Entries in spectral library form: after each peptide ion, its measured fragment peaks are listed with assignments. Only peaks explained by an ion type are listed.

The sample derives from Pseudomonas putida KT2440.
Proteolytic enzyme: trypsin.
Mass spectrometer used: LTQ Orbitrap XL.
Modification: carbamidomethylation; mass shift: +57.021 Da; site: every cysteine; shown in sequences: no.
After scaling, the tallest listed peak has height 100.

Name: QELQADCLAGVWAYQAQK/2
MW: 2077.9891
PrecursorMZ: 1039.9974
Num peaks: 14
242.148 10 int LQ
258.108 23 b2
346.210 11 y3
371.192 54 b3
474.266 23 y4
637.327 42 y5
708.372 27 y6
894.442 100 y7
1031.484 21 prec-NH3²⁺
1050.536 90 y9
1121.570 72 y10
1394.693 25 y12
1509.722 27 y13
1580.756 48 y14
Certainty: almost certain, 99%